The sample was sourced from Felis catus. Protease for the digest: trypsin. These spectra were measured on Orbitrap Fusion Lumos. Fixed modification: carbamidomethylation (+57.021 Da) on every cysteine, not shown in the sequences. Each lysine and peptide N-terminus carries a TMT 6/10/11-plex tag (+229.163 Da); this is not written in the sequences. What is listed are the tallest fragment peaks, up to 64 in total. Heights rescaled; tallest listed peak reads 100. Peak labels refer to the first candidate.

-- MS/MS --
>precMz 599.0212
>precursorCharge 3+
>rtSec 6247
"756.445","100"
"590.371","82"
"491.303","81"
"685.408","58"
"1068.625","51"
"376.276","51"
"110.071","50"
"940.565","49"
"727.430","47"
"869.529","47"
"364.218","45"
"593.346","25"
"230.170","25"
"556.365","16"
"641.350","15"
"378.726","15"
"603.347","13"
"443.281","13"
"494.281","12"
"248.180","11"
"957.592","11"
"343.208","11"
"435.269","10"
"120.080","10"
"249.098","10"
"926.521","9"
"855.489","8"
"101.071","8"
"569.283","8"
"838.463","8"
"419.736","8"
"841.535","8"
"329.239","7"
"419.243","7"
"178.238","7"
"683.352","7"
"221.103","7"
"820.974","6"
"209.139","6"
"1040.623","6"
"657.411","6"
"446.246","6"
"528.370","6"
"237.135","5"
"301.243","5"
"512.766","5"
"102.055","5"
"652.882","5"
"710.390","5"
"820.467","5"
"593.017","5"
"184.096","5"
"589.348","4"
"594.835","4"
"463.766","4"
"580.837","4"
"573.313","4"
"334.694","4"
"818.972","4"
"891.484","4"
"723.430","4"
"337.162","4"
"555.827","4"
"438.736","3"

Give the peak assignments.
101.071 -> Imm-Q; 102.055 -> Imm-E; 110.071 -> Imm-H; 209.139 -> HV-CO internal; 230.170 -> cleaved tag; 237.135 -> HV internal; 301.243 -> a1; 329.239 -> b1; 337.162 -> AQH internal; 364.218 -> y4^2; 376.276 -> y1; 419.243 -> y5-H2O^2; 419.736 -> y5-NH3^2; 443.281 -> b2; 463.766 -> y6^2; 491.303 -> y2; 528.370 -> a3; 555.827 -> y8^2; 556.365 -> b3; 590.371 -> y3; 593.017 -> precursor-H2O^3; 593.346 -> precursor-NH3^3; 594.835 -> b9-NH3^2; 603.347 -> b9^2; 652.882 -> b10^2; 657.411 -> a4; 685.408 -> b4; 710.390 -> b11^2; 727.430 -> y4; 756.445 -> b5; 838.463 -> y5-NH3; 841.535 -> a6; 855.489 -> y5; 869.529 -> b6; 926.521 -> y6; 940.565 -> b7; 1040.623 -> a8; 1068.625 -> b8

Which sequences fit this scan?
* VNLEALAQHVDK: 0.99

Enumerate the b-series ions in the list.
b1, b2, b3, b4, b5, b6, b7, b8, b9, b10 and b11.

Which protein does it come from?
sn-1-specific diacylglycerol lipase ABHD11 (ABHD11, A0ABI8A0M6), residues 302 to 313.

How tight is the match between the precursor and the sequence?
Computed m/z 599.0208, giving +0.7 ppm error.

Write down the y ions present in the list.
y1, y2, y3, y4, y5, y6 and y8.